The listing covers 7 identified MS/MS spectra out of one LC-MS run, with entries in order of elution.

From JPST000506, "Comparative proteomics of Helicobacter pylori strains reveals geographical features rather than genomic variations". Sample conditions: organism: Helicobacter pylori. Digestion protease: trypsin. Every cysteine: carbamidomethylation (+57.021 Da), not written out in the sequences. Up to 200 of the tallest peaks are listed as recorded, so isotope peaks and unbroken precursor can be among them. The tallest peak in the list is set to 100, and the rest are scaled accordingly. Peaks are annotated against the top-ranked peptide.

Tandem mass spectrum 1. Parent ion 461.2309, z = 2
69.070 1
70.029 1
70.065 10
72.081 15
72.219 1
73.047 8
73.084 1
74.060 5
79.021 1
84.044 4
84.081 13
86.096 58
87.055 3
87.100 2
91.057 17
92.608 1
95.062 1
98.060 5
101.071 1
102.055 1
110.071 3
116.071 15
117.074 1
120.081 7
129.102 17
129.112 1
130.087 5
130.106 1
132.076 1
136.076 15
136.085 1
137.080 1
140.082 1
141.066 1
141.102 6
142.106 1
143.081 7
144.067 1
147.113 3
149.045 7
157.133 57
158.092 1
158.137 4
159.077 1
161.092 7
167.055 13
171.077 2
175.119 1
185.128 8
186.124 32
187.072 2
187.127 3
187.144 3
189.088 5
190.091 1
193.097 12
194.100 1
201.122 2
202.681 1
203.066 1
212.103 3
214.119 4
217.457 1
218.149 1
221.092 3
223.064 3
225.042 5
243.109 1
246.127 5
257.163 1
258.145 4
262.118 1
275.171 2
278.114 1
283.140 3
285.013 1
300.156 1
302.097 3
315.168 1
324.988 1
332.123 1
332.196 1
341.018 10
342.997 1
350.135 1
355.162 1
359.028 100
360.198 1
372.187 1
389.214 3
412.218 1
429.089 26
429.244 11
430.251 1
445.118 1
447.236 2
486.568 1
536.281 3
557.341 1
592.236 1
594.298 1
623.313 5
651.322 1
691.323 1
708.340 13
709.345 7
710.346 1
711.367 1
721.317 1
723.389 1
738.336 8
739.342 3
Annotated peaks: y1 +R at 175.119, y4 +GAG at 360.198, y5 +S at 447.236, y6 +F at 594.298, y7 +N at 708.340, b3 +GVG at 214.119, y1-17 at 158.092, y7-17 at 691.323, a2 at 129.102, a3 at 186.124, Imm-V at 72.081, Imm-N at 87.055, Imm-F at 120.081, Imm-R at 129.112, Imm-V M+1 at 73.084, a2 M+1 at 130.106, a3 M+1 at 187.127, y7 M+1 at 709.345, y7 M+2 at 710.346
Candidates, best first:
1. GVGNFSGAGR (90%)
Species: Helicobacter pylori

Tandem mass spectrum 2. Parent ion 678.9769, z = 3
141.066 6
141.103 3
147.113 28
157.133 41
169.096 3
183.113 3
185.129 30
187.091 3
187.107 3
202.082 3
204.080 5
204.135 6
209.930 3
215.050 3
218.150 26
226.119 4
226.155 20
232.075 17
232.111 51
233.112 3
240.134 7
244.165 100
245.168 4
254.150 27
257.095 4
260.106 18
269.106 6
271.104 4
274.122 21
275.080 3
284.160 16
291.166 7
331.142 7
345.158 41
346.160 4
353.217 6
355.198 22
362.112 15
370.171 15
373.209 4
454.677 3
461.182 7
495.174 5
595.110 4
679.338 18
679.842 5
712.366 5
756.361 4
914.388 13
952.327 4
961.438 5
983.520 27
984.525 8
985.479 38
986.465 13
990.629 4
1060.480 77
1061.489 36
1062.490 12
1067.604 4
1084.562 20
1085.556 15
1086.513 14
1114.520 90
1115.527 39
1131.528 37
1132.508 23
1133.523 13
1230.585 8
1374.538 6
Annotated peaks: y1 +K at 147.113, y2 +A at 218.150, y9 at 1060.480, y10 +A at 1131.528, y11 +V at 1230.585, b2 +IA at 185.129, b3 +C at 345.158, a2 at 157.133, internal ACV at 331.142, internal SNC at 362.112, internal CVSN at 461.182, b3 M+1 at 346.160, y9 M+1 at 1061.489, y9 M+2 at 1062.490
Candidates, best first:
1. IACVSNCVAPCNRGEEAK (90%)
Probably mixed in: LCTPLREDEPK [z=2] - y2 at 244.165, b2 at 274.122, y3 at 373.209, y8 at 983.520, b8 at 985.479, y9 at 1084.562, b9 at 1114.520

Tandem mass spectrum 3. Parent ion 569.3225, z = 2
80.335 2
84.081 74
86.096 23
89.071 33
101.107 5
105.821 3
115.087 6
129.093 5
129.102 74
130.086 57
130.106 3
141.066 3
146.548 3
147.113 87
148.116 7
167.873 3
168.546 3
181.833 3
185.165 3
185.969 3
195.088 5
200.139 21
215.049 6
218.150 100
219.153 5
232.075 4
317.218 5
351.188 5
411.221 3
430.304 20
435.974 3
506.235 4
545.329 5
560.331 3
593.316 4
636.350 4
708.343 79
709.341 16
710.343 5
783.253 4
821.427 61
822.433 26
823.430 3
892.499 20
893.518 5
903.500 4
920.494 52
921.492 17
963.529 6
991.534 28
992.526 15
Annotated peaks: y1 +K at 147.113, y2 +A at 218.150, y3 +V at 317.218, y4 +L at 430.304, y5 +D at 545.329, b2 +GH at 195.088, b3 +R at 351.188, b5 +IE at 593.316, b6 +D at 708.343, b7 +L at 821.427, b7^2 at 411.221, b8 +V at 920.494, b9 +A at 991.534, y1-18 at 129.102, y1-17 at 130.086, y2-18 at 200.139, a8 at 892.499, Imm-K-17 at 84.081, Imm-L/I at 86.096, Imm-K at 101.107, y1-18 M+1 at 130.106, y1 M+1 at 148.116, y2 M+1 at 219.153, b6 M+1 at 709.341, b6 M+2 at 710.343, b7 M+1 at 822.433, b7 M+2 at 823.430, b8 M+1 at 921.492
Candidates, best first:
1. GHRIEDLVAK (99%)
Species: Helicobacter pylori

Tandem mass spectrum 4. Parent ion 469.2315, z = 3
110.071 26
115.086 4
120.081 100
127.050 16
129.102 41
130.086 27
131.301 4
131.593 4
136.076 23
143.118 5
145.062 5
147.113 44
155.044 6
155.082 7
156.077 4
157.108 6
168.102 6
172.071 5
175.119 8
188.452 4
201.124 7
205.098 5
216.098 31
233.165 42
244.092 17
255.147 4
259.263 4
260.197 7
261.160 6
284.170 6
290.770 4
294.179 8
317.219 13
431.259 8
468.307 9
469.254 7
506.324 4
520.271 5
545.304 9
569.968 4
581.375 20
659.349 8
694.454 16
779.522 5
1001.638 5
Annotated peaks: y1 +K at 147.113, y2 +L at 260.197, y3 +G at 317.219, y4 +N at 431.259, y5 +N at 545.304, y6 +N at 659.349, b2 +LF at 261.160, y1-18 at 129.102, y1-17 at 130.086, a2 at 233.165, internal GN at 172.071, internal FG at 205.098, Imm-F at 120.081
Candidates, best first:
1. LFGNSNNNNNGLK (99%)
Species: Helicobacter pylori

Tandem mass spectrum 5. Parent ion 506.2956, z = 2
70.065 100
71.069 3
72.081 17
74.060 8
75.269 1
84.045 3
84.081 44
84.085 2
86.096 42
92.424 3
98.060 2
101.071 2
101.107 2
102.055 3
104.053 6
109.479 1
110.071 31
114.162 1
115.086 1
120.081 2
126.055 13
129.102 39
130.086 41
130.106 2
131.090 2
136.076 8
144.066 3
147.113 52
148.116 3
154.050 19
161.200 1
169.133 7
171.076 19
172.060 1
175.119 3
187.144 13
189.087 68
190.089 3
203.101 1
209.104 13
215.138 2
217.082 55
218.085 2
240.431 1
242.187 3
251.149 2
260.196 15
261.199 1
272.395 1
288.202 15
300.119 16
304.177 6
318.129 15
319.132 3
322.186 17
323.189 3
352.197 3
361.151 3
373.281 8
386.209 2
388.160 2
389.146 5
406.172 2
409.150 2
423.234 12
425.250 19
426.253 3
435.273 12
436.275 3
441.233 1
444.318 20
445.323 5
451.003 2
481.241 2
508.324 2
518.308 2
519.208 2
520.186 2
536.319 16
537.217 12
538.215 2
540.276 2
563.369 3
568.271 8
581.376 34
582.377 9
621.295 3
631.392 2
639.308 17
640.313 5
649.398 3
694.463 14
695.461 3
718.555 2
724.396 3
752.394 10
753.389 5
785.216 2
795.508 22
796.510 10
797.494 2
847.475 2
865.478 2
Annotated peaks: y1 +K at 147.113, y2 +L at 260.196, y3 +L at 373.281, y4 +A at 444.318, y5 +H at 581.376, y6 +L at 694.463, y7 +T at 795.508, b2 +SE at 217.082, b3 +T at 318.129, b5 +LH at 568.271, b6 +A at 639.308, b7 +L at 752.394, b8 +L at 865.478, y1-18 at 129.102, y1-17 at 130.086, y2-18 at 242.187, b3-18 at 300.119, b6-18 at 621.295, b8-18 at 847.475, a2 at 189.087, a5 at 540.276, a7 at 724.396, internal TL-28 at 187.144, internal HA at 209.104, internal TL at 215.138, internal LH at 251.149, internal LHA at 322.186, internal TLH at 352.197, internal TLHA at 423.234, internal LHAL at 435.273, internal ETLH at 481.241, Imm-T at 74.060, Imm-E-18 at 84.045, Imm-K-17 at 84.081, Imm-L/I at 86.096, Imm-K at 101.107, Imm-E at 102.055, Imm-H at 110.071, y1-18 M+1 at 130.106, y1-17 M+1 at 131.090, y1 M+1 at 148.116, a2 M+1 at 190.089, b2 M+1 at 218.085, y2 M+1 at 261.199, b3 M+1 at 319.132, internal LHA M+1 at 323.189, internal LHAL M+1 at 436.275, y4 M+1 at 445.323, y5 M+1 at 582.377, b6 M+1 at 640.313, y6 M+1 at 695.461, y7 M+1 at 796.510
Candidates, best first:
1. SETLHALLK (99%)
Species: Helicobacter pylori

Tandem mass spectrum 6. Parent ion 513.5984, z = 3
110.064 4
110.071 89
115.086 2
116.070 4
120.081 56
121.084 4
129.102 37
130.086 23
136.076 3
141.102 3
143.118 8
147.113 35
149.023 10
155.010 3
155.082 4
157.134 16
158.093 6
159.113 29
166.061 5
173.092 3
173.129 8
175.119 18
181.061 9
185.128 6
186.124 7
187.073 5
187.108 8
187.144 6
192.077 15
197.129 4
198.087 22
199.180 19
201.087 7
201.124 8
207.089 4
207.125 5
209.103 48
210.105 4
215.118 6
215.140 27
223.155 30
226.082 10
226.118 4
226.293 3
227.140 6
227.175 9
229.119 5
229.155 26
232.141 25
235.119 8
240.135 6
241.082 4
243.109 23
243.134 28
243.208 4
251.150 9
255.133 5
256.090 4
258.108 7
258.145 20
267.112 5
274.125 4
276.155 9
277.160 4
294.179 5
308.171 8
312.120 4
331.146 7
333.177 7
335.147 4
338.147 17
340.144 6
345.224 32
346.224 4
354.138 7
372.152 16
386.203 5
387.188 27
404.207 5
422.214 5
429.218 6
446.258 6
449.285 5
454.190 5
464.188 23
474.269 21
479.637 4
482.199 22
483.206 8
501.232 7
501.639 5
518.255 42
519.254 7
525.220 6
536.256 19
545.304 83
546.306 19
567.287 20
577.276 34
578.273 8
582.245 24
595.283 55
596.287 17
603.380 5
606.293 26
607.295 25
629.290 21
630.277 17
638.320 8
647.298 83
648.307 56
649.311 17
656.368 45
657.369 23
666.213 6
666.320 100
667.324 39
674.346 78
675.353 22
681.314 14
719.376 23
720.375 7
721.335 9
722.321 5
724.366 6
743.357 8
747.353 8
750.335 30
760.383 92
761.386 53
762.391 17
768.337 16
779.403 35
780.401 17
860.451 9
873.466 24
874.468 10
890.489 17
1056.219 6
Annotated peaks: y1 +K at 147.113, y2 +E at 276.155, y4 +NQ at 518.255, y5 +E at 647.298, y6 +L at 760.383, y7 +L at 873.466, b2 +AH at 209.103, b3 +E at 338.147, b4^2 +G at 198.087, b5 +S at 482.199, b6 +I at 595.283, b7 +A at 666.320, b8 +L at 779.403, y1-18 at 129.102, y1-17 at 130.086, y2-18 at 258.145, y3-18 at 386.203, y3-17 at 387.188, y4-17 at 501.232, y5-18 at 629.290, y5-17 at 630.277, y6-17 at 743.357, b5-18 at 464.188, b6-18 at 577.276, a6 at 567.287, a7 at 638.320, internal IA-28 at 157.134, internal SI-28 at 173.129, internal IA at 185.128, internal LL-28 at 199.180, internal SI at 201.124, internal LE-28 at 215.140, internal LL at 227.175, internal NQ at 243.109, internal LE at 243.134, internal QE at 258.108, internal ENQ-18 at 354.138, internal ENQ at 372.152, Imm-H at 110.071, b2 M+1 at 210.105, b5 M+1 at 483.206, y4 M+1 at 519.254, b6 M+1 at 596.287, y5 M+1 at 648.307, y5 M+2 at 649.311, b7 M+1 at 667.324, y6 M+1 at 761.386, y6 M+2 at 762.391, b8 M+1 at 780.401, y7 M+1 at 874.468
Candidates, best first:
1. AHEGSIALLENQEK (99%)
Species: Helicobacter pylori
Probably mixed in: MAHNAGVSVEAELGR [z=3] - y1 at 175.119, y2 at 232.141, b3 at 340.144, y3 at 345.224, b4 at 454.190, y4 at 474.269, b5 at 525.220, y5 at 545.304, b6 at 582.245, y6 at 674.346, b7 at 681.314, y8 at 860.451

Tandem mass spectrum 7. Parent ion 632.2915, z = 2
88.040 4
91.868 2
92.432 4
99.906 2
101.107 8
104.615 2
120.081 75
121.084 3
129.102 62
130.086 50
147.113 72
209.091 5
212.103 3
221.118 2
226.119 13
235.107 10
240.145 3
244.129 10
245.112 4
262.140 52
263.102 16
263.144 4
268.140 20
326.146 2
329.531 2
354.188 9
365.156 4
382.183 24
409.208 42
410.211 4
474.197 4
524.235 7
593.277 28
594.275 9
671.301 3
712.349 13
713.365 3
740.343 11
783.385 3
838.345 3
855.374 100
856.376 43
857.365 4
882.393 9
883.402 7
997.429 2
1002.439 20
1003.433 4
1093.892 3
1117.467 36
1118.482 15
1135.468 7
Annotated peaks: y1 +K at 147.113, y2 +D at 262.140, y3 +F at 409.208, y4 +D at 524.235, y5 +F at 671.301, y7 +PN at 882.393, b2 +[Gln->pyro-Glu]-QR at 268.140, b3 +N at 382.183, b5 +PN at 593.277, b6 +F at 740.343, b7 +D at 855.374, b8 +F at 1002.439, b9 +D at 1117.467, y1-18 at 129.102, y1-17 at 130.086, y2-18 at 244.129, y2-17 at 245.112, b3-17 at 365.156, b7-17 at 838.345, a2 at 240.145, a3 at 354.188, a6 at 712.349, internal NP at 212.103, internal FD-28 at 235.107, internal FD at 263.102, internal NPN at 326.146, internal PNFD at 474.197, Imm-D at 88.040, Imm-K at 101.107, Imm-F at 120.081, Imm-F M+1 at 121.084, y2 M+1 at 263.144, y3 M+1 at 410.211, b5 M+1 at 594.275, b7 M+1 at 856.376, y7 M+1 at 883.402, b8 M+1 at 1003.433
Candidates, best first:
1. [Gln->pyro-Glu]-QRNPNFDFDK (99%)
Species: Helicobacter pylori